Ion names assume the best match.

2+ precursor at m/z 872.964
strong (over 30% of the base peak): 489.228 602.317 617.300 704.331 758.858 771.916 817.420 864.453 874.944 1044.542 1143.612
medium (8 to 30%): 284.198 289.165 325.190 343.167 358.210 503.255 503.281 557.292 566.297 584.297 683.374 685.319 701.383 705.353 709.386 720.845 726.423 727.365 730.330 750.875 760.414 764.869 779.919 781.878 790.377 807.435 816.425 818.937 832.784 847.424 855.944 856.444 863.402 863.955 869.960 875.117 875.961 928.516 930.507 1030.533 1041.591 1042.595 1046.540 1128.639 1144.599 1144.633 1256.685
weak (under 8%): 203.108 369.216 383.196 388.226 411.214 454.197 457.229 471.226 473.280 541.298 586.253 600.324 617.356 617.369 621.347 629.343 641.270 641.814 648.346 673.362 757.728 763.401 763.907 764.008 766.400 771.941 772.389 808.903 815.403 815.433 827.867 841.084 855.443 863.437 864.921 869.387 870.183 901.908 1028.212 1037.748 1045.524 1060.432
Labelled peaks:
mz,ion
289.165,y2
388.226,y3
503.255,y4
617.300,y5
704.331,y6
817.420,y7
930.507,y8
1044.542,y9
1143.612,y10
1256.685,y11
771.916,y14²⁺
489.228,b5
602.317,b6
701.383,b7
815.433,b8
928.516,b9
1041.591,b10
1128.639,b11
763.401,y14-NH3²⁺
343.167,b4-H2O
471.226,b5-H2O
584.297,b6-H2O
683.374,b7-H2O
863.955,precursor-H2O²⁺
864.453,precursor-NH3²⁺
763.907,y14-NH3²⁺ 13C
1042.595,b10 13C
Ranked matches:
- TTTGQIVNLLSNDVNR: very strong
Modified residues: none | Chemical formula: C72H125N23O27 | Matched intensity: 46% | Bond coverage: 11 of 15 | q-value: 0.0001 | Precursor neutral mass: 1743.913 Da

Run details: The sample originates from Bos taurus. Experimental condition: material: feces; setting: rewilded free-ranging herd, forest and coastal foraging; extract: microbial cell protein, in-gel tryptic digest. Digestion was done with trypsin. Acquisition was done on timsTOF Pro.